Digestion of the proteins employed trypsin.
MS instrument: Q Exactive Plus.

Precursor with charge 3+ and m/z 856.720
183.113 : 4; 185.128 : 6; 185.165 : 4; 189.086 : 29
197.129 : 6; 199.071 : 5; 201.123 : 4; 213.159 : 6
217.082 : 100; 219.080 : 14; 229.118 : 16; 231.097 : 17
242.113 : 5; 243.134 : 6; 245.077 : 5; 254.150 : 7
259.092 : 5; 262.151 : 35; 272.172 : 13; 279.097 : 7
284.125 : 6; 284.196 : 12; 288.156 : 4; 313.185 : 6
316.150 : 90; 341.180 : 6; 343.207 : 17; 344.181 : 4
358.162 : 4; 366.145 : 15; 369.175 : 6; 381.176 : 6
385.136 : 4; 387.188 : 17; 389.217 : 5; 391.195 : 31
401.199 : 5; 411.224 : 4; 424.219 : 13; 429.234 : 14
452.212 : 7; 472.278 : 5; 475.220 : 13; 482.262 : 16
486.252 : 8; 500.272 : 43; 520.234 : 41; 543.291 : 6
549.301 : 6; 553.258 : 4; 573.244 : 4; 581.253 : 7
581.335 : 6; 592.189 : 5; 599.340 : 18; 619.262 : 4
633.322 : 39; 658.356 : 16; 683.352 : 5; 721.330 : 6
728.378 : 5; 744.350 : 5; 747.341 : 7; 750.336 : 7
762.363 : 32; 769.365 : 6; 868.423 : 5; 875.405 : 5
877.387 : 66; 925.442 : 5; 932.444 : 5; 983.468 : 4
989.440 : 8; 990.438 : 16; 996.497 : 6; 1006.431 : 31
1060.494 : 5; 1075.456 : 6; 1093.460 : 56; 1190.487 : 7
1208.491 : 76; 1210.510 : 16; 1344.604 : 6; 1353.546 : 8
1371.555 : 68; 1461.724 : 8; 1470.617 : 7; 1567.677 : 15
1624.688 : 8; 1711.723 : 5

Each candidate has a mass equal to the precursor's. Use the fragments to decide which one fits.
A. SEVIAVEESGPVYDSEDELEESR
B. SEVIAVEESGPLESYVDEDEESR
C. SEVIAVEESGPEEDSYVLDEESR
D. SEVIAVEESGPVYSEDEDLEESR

Selected: A, SEVIAVEESGPVYDSEDELEESR. Matching the b and y ions to the spectrum gives 20 for A, 13 for B, 14 for C and 17 for D.

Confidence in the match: confident
Labelled peaks:
ion	m/z
int IA	185.128
int VI-CO	185.165
a2	189.086
int PV	197.129
b2-H2O	199.071
int EV-CO	201.123
int VI	213.159
b2	217.082
int EV	229.118
int EE-CO	231.097
int SGP	242.113
int EL	243.134
int ED	245.077
int GPV	254.150
int EE	259.092
y2	262.151
int YD	279.097
int VIA	284.196
a3	288.156
b3	316.150
int SGPV	341.180
int VEE	358.162
y3	391.195
b4-H2O	411.224
b4	429.234
a5	472.278
int PVYD	475.220
b5-H2O	482.262
b5	500.272
y4	520.234
b6-H2O	581.335
b6	599.340
y5	633.322
b7	728.378
y6-H2O	744.350
y6	762.363
y7	877.387
b10-H2O	983.468
y8	1006.431
y9-H2O	1075.456
y9	1093.460
y10-H2O	1190.487
y10	1208.491
y11-H2O	1353.546
y11	1371.555
y12	1470.617
y13	1567.677
y14	1624.688
y15	1711.723
Likely co-fragmented peptide: SMFLQMGTTAGPPGEAGGGAGM(+15.99)AEAPR (3+), giving b2 219.080, y2 272.172, y3 343.207, b3 366.145, y5 543.291, y7 747.341, y9 875.405, y11 989.440